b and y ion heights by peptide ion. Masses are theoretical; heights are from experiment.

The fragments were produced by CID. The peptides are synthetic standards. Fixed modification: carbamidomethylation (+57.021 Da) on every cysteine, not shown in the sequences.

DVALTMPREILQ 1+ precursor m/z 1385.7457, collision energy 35
mz = 500.271 | rel = 1 | ion = b5
mz = 755.441 | rel = 8 | ion = y6
mz = 884.466 | rel = 4 | ion = b8
mz = 886.482 | rel = 4 | ion = y7
mz = 987.529 | rel = 3 | ion = y8
mz = 1013.508 | rel = 5 | ion = b9
mz = 1100.613 | rel = 2 | ion = y9
mz = 1126.593 | rel = 5 | ion = b10
mz = 1171.650 | rel = 4 | ion = y10
mz = 1239.677 | rel = 25 | ion = b11
mz = 1270.719 | rel = 100 | ion = y11

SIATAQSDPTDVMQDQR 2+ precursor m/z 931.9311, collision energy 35
mz = 303.178 | rel = 8 | ion = y2
mz = 373.208 | rel = 2 | ion = b4
mz = 418.204 | rel = 6 | ion = y3
mz = 444.245 | rel = 4 | ion = b5
mz = 546.263 | rel = 17 | ion = y4
mz = 572.304 | rel = 6 | ion = b6
mz = 659.336 | rel = 6 | ion = b7
mz = 677.304 | rel = 50 | ion = y5
mz = 710.312 | rel = 4 | ion = y12++
mz = 745.831 | rel = 7 | ion = y13++
mz = 774.363 | rel = 30 | ion = b8
mz = 776.372 | rel = 17 | ion = y6
mz = 796.354 | rel = 20 | ion = y14++
mz = 831.873 | rel = 27 | ion = y15++
mz = 888.415 | rel = 1 | ion = y16++
mz = 891.399 | rel = 15 | ion = y7
mz = 972.463 | rel = 4 | ion = b10
mz = 992.447 | rel = 2 | ion = y8
mz = 1087.490 | rel = 9 | ion = b11
mz = 1089.499 | rel = 100 | ion = y9
mz = 1186.559 | rel = 29 | ion = b12
mz = 1204.526 | rel = 39 | ion = y10
mz = 1291.558 | rel = 51 | ion = y11
mz = 1317.599 | rel = 12 | ion = b13
mz = 1419.617 | rel = 21 | ion = y12
mz = 1445.658 | rel = 8 | ion = b14
mz = 1490.654 | rel = 10 | ion = y13
mz = 1560.685 | rel = 9 | ion = b15
mz = 1591.702 | rel = 2 | ion = y14
mz = 1688.743 | rel = 6 | ion = b16

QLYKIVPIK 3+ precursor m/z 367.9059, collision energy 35
mz = 130.602 | rel = 2 | ion = y2++
mz = 147.113 | rel = 4 | ion = y1
mz = 179.128 | rel = 6 | ion = y3++
mz = 228.663 | rel = 2 | ion = y4++
mz = 242.150 | rel = 2 | ion = b2
mz = 285.205 | rel = 13 | ion = y5++
mz = 323.700 | rel = 2 | ion = b5++
mz = 349.252 | rel = 3 | ion = y6++
mz = 357.250 | rel = 100 | ion = y3
mz = 373.234 | rel = 3 | ion = b6++
mz = 421.760 | rel = 1 | ion = b7++
mz = 430.784 | rel = 17 | ion = y7++
mz = 456.318 | rel = 9 | ion = y4
mz = 478.302 | rel = 6 | ion = b8++
mz = 487.326 | rel = 4 | ion = y8++
mz = 533.308 | rel = 3 | ion = b4
mz = 569.402 | rel = 3 | ion = y5
mz = 646.392 | rel = 4 | ion = b5

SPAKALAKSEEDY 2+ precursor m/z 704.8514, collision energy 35
mz = 256.129 | rel = 5 | ion = b3
mz = 297.108 | rel = 6 | ion = y2
mz = 384.224 | rel = 10 | ion = b4
mz = 385.664 | rel = 1 | ion = y6++
mz = 426.151 | rel = 4 | ion = y3
mz = 427.758 | rel = 2 | ion = b9++
mz = 455.261 | rel = 12 | ion = b5
mz = 492.280 | rel = 2 | ion = b10++
mz = 513.243 | rel = 3 | ion = y9++
mz = 555.193 | rel = 1 | ion = y4
mz = 556.801 | rel = 18 | ion = b11++
mz = 568.345 | rel = 22 | ion = b6
mz = 577.290 | rel = 14 | ion = y10++
mz = 612.809 | rel = 14 | ion = y11++
mz = 614.314 | rel = 100 | ion = b12++
mz = 639.382 | rel = 26 | ion = b7
mz = 642.225 | rel = 6 | ion = y5
mz = 661.335 | rel = 8 | ion = y12++
mz = 767.477 | rel = 14 | ion = b8
mz = 770.320 | rel = 19 | ion = y6
mz = 841.357 | rel = 33 | ion = y7
mz = 854.509 | rel = 3 | ion = b9
mz = 954.441 | rel = 34 | ion = y8
mz = 983.552 | rel = 8 | ion = b10
mz = 1025.479 | rel = 40 | ion = y9
mz = 1112.595 | rel = 5 | ion = b11
mz = 1153.573 | rel = 12 | ion = y10
mz = 1224.611 | rel = 5 | ion = y11
mz = 1227.622 | rel = 1 | ion = b12

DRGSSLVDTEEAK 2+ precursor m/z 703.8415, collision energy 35
mz = 218.150 | rel = 8 | ion = y2
mz = 272.135 | rel = 2 | ion = b2
mz = 329.157 | rel = 9 | ion = b3
mz = 347.193 | rel = 5 | ion = y3
mz = 416.189 | rel = 1 | ion = b4
mz = 466.228 | rel = 3 | ion = b9++
mz = 476.235 | rel = 3 | ion = y4
mz = 503.221 | rel = 1 | ion = b5
mz = 577.283 | rel = 48 | ion = y5
mz = 616.305 | rel = 9 | ion = b6
mz = 646.328 | rel = 100 | ion = y12++
mz = 692.310 | rel = 12 | ion = y6
mz = 715.373 | rel = 24 | ion = b7
mz = 791.378 | rel = 6 | ion = y7
mz = 830.400 | rel = 66 | ion = b8
mz = 904.462 | rel = 2 | ion = y8
mz = 931.448 | rel = 7 | ion = b9
mz = 991.494 | rel = 2 | ion = y9
mz = 1060.491 | rel = 18 | ion = b10
mz = 1078.526 | rel = 1 | ion = y10
mz = 1135.548 | rel = 7 | ion = y11
mz = 1189.533 | rel = 36 | ion = b11
mz = 1260.570 | rel = 18 | ion = b12

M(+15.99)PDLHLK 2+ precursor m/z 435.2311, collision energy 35
mz = 147.113 | rel = 18 | ion = y1
mz = 245.095 | rel = 41 | ion = b2
mz = 260.197 | rel = 29 | ion = y2
mz = 360.122 | rel = 18 | ion = b3
mz = 361.713 | rel = 18 | ion = y6++
mz = 397.256 | rel = 24 | ion = y3
mz = 473.206 | rel = 18 | ion = b4
mz = 510.340 | rel = 35 | ion = y4
mz = 610.265 | rel = 35 | ion = b5
mz = 625.367 | rel = 94 | ion = y5
mz = 722.420 | rel = 100 | ion = y6
mz = 723.349 | rel = 94 | ion = b6

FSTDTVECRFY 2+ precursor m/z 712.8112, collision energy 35
mz = 235.108 | rel = 4 | ion = b2
mz = 329.150 | rel = 10 | ion = y2
mz = 387.666 | rel = 2 | ion = y5++
mz = 451.182 | rel = 12 | ion = b4
mz = 485.251 | rel = 19 | ion = y3
mz = 487.724 | rel = 2 | ion = y7++
mz = 545.237 | rel = 1 | ion = y8++
mz = 548.740 | rel = 16 | ion = b9++
mz = 552.230 | rel = 7 | ion = b5
mz = 595.761 | rel = 16 | ion = y9++
mz = 622.274 | rel = 61 | ion = b10++
mz = 639.277 | rel = 8 | ion = y10++
mz = 645.281 | rel = 39 | ion = y4
mz = 651.298 | rel = 14 | ion = b6
mz = 774.324 | rel = 100 | ion = y5
mz = 780.341 | rel = 8 | ion = b7
mz = 873.392 | rel = 37 | ion = y6
mz = 940.372 | rel = 14 | ion = b8
mz = 974.440 | rel = 29 | ion = y7
mz = 1089.467 | rel = 17 | ion = y8
mz = 1096.473 | rel = 24 | ion = b9
mz = 1190.515 | rel = 14 | ion = y9
mz = 1243.541 | rel = 6 | ion = b10
mz = 1277.547 | rel = 2 | ion = y10

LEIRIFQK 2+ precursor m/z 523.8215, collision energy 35
mz = 243.134 | rel = 11 | ion = b2
mz = 275.171 | rel = 3 | ion = y2
mz = 386.739 | rel = 2 | ion = b6++
mz = 402.758 | rel = 100 | ion = y6++
mz = 422.240 | rel = 7 | ion = y3
mz = 450.769 | rel = 2 | ion = b7++
mz = 467.279 | rel = 9 | ion = y7++
mz = 512.319 | rel = 10 | ion = b4
mz = 535.324 | rel = 5 | ion = y4
mz = 625.403 | rel = 9 | ion = b5
mz = 691.425 | rel = 6 | ion = y5
mz = 772.472 | rel = 33 | ion = b6
mz = 804.509 | rel = 22 | ion = y6
mz = 900.530 | rel = 51 | ion = b7
mz = 933.552 | rel = 3 | ion = y7

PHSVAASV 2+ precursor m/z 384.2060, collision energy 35
mz = 118.086 | rel = 17 | ion = y1
mz = 205.118 | rel = 77 | ion = y2
mz = 235.119 | rel = 4 | ion = b2
mz = 276.155 | rel = 14 | ion = y3
mz = 282.150 | rel = 1 | ion = b6++
mz = 322.151 | rel = 2 | ion = b3
mz = 325.666 | rel = 28 | ion = b7++
mz = 335.680 | rel = 2 | ion = y7++
mz = 347.193 | rel = 8 | ion = y4
mz = 421.219 | rel = 10 | ion = b4
mz = 446.261 | rel = 3 | ion = y5
mz = 492.257 | rel = 20 | ion = b5
mz = 533.293 | rel = 2 | ion = y6
mz = 563.294 | rel = 100 | ion = b6
mz = 650.326 | rel = 79 | ion = b7

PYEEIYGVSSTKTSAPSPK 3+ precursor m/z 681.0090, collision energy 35
mz = 244.166 | rel = 2 | ion = y2
mz = 261.123 | rel = 8 | ion = b2
mz = 390.166 | rel = 6 | ion = b3
mz = 428.250 | rel = 2 | ion = y4
mz = 499.287 | rel = 2 | ion = y5
mz = 502.275 | rel = 3 | ion = y10++
mz = 519.209 | rel = 8 | ion = b4
mz = 545.791 | rel = 6 | ion = y11++
mz = 586.320 | rel = 4 | ion = y6
mz = 595.325 | rel = 3 | ion = y12++
mz = 623.836 | rel = 17 | ion = y13++
mz = 632.293 | rel = 7 | ion = b5
mz = 687.367 | rel = 6 | ion = y7
mz = 705.367 | rel = 33 | ion = y14++
mz = 761.909 | rel = 20 | ion = y15++
mz = 795.356 | rel = 4 | ion = b6
mz = 815.462 | rel = 2 | ion = y8
mz = 826.430 | rel = 30 | ion = y16++
mz = 852.377 | rel = 3 | ion = b7
mz = 890.952 | rel = 100 | ion = y17++
mz = 899.431 | rel = 1 | ion = b17++
mz = 916.510 | rel = 2 | ion = y9
mz = 951.446 | rel = 3 | ion = b8
mz = 972.483 | rel = 37 | ion = y18++
mz = 1003.542 | rel = 2 | ion = y10
mz = 1038.478 | rel = 2 | ion = b9
mz = 1090.574 | rel = 5 | ion = y11
mz = 1246.664 | rel = 1 | ion = y13

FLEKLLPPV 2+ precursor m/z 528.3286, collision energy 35
mz = 215.139 | rel = 13 | ion = y2
mz = 261.160 | rel = 4 | ion = b2
mz = 312.192 | rel = 98 | ion = y3
mz = 390.202 | rel = 1 | ion = b3
mz = 421.263 | rel = 3 | ion = b7++
mz = 425.276 | rel = 2 | ion = y4
mz = 469.789 | rel = 8 | ion = b8++
mz = 518.297 | rel = 4 | ion = b4
mz = 631.381 | rel = 2 | ion = b5
mz = 666.455 | rel = 2 | ion = y6
mz = 744.465 | rel = 100 | ion = b6
mz = 795.497 | rel = 11 | ion = y7
mz = 841.518 | rel = 7 | ion = b7

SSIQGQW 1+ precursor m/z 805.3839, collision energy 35
mz = 288.155 | rel = 5 | ion = b3
mz = 333.156 | rel = 9 | ion = y2
mz = 390.177 | rel = 10 | ion = y3
mz = 416.214 | rel = 25 | ion = b4
mz = 473.235 | rel = 13 | ion = b5
mz = 518.236 | rel = 39 | ion = y4
mz = 601.294 | rel = 100 | ion = b6
mz = 631.320 | rel = 29 | ion = y5
mz = 718.352 | rel = 1 | ion = y6